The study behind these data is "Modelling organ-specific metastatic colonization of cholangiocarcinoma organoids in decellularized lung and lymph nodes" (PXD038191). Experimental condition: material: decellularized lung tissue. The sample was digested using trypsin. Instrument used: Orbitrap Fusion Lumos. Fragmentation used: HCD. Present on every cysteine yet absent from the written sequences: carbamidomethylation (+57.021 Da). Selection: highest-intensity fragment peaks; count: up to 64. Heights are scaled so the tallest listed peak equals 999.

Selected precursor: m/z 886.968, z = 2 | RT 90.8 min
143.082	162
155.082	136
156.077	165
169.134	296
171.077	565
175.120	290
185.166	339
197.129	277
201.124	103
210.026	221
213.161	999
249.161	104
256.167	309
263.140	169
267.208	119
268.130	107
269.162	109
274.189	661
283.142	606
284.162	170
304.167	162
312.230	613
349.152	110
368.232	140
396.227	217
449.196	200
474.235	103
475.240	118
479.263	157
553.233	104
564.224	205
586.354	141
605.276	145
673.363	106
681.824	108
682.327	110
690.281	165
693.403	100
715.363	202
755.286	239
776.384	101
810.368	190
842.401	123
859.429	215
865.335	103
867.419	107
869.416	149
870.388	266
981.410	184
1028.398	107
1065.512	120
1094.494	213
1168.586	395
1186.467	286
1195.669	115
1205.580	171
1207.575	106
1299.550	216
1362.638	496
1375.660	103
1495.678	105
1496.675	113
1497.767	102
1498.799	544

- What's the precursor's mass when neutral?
  Taking the proton mass 1.00728 off the m/z and then multiplying by 2 gives 1771.921 Da.

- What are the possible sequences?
  VLVVPAENYDYQILH
Probability correct: 0.99

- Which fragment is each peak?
    156.077 y(1)
  185.166 a(2)
  213.161 b(2)
  269.162 y(2)
  312.230 b(3)
  673.363 y(5)
  681.824 y(11)^2
  682.327 y(11)^2 13C
  690.281 int(PAENYD)
  1065.512 y(8)
  1362.638 y(11)

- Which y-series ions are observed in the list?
  y1, y2, y5, y8 and y11.